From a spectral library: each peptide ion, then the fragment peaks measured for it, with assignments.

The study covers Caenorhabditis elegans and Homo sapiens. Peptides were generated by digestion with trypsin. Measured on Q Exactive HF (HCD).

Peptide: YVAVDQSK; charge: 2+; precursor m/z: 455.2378
[
70.066,17
72.082,24 "imm V"
74.061,6
84.045,6 "imm Q-NH3"
84.081,16 "imm K-NH3"
86.097,53
87.056,6
88.040,7 "imm D"
100.076,2
101.071,11 "imm Q"
102.056,6
102.092,3
104.053,2
110.072,20
112.087,2
113.072,2
115.087,2
116.071,2
119.050,2
120.081,14
127.087,5
128.071,2
128.082,2
129.066,6
129.102,23 "y1-H2O"
130.087,10 "y1-NH3"
136.076,100 "imm Y"
143.082,2
143.119,4 "internal VA-CO"
144.066,8
145.098,3
146.060,2
147.113,21 "y1"
152.071,2
155.081,2
156.077,14
157.097,2
157.134,3
158.093,2
159.076,3
164.071,2
169.134,6
171.077,2
171.113,3 "internal VA"
173.092,2
173.129,3
175.089,2
175.119,15
183.113,2
185.092,2
185.165,3
186.088,4
187.144,4
189.087,8
190.123,2
197.129,5
199.072,3
200.139,2
201.123,3
215.140,4
216.098,2 "internal QS"
216.134,4 "y2-H2O"
217.082,3
228.135,2
230.077,2
234.145,14 "y2"
235.123,2
235.144,73 "a2"
242.150,2
244.166,3
246.156,2
252.100,2
258.144,2
260.197,4
263.139,14 "b2"
269.124,2
270.165,2
273.119,3
283.105,2
286.151,3
301.113,5
303.175,4
305.183,4
323.127,2
331.206,2
362.204,14 "y3"
386.204,3
409.220,3
414.200,2 "internal AVDQ"
416.260,4
477.230,3 "y4"
534.254,15
552.252,2
579.328,3
629.327,3 "y6-H2O"
647.337,29 "y6"
667.281,5
676.340,2
693.373,5
746.408,4 "y7"
]
Assignment confidence: 0.99